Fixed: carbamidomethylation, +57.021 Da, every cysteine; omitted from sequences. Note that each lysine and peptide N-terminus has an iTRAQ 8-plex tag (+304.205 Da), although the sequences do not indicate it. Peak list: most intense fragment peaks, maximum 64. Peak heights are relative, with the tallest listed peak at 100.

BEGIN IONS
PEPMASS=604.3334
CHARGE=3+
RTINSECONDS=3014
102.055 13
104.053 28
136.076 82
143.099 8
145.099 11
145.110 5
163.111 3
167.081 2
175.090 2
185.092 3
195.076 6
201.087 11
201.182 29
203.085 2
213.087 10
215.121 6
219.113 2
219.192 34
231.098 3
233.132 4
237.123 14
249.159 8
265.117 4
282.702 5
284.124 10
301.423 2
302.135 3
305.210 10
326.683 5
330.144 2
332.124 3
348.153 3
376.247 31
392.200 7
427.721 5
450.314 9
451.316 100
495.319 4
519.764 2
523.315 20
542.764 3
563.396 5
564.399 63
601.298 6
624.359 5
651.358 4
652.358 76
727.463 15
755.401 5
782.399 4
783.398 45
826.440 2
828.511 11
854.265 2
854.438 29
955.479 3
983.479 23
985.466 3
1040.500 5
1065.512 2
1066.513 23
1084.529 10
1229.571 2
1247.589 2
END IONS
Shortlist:
1. AFEMAETYIK (secure, 99%)
Mods: only the fixed ones | Chemical formula: C69[13C]14H131N17[15N]2O23S | Monoisotopic mass: 1809.9796 Da | Precursor error: -0.7 ppm | Share of listed intensity explained: 78% | Bond coverage: 9 of 9 | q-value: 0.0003 | Source protein: Gelsolin (C7M84_011321, A0A3R7MUZ7) | Species: Penaeus vannamei | Observed mass: 1809.978 Da
Identified fragments:
* 102.06 = E immonium
* 104.05 = M immonium
* 136.08 = Y immonium
* 175.09 = internal MA-CO
* 201.09 = internal AE
* 203.09 = internal MA
* 213.09 = internal ET-H2O
* 231.10 = internal ET
* 237.12 = internal TY-CO
* 265.12 = internal TY
* 282.70 = y(2) 2+
* 284.12 = internal AET-H2O
* 302.14 = internal AET
* 305.21 = intact tag
* 332.12 = internal EMA
* 376.25 = b(1)
* 451.32 = y(1)
* 495.32 = a(2)
* 523.32 = b(2)
* 564.40 = y(2)
* 624.36 = a(3)
* 652.36 = b(3)
* 727.46 = y(3)
* 755.40 = a(4)
* 783.40 = b(4)
* 826.44 = a(5)
* 828.51 = y(4)
* 854.44 = b(5)
* 955.48 = a(6)
* 983.48 = b(6)
* 1066.51 = b(7)-H2O
* 1084.53 = b(7)
* 1229.57 = b(8)-H2O
* 1247.59 = b(8)

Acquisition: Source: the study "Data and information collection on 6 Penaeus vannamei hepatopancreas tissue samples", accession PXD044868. The sample under study is from Penaeus vannamei. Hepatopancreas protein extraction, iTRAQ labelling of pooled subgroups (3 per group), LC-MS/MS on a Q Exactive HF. Conditions of this sample: material: hepatopancreas; treatment: white spot syndrome virus infection; time: 12 h post infection. The digesting enzyme was trypsin. Instrument used: Q Exactive HF.